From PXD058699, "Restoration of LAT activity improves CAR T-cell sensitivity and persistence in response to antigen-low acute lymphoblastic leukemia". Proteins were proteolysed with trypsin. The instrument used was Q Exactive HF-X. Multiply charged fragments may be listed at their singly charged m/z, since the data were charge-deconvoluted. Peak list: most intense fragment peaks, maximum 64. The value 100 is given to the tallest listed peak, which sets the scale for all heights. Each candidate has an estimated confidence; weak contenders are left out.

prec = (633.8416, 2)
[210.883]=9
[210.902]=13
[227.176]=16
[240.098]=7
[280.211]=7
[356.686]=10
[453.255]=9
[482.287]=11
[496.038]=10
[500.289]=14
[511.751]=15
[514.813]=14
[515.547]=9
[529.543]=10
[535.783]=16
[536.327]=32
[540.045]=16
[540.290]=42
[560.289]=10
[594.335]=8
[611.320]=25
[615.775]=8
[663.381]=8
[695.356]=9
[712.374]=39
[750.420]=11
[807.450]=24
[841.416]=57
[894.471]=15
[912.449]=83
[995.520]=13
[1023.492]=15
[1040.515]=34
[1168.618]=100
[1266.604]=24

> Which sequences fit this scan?
LLQAETASNSAR[+6.0201]
Est. probability: 99%

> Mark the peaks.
{"227.176": "b2", "356.686": "y7^2", "453.255": "y4", "511.751": "y10-H2O^2", "540.290": "y5", "611.320": "y6", "695.356": "y7-NH3", "712.374": "y7", "841.416": "y8", "912.449": "y9", "1023.492": "y10-NH3", "1040.515": "y10"}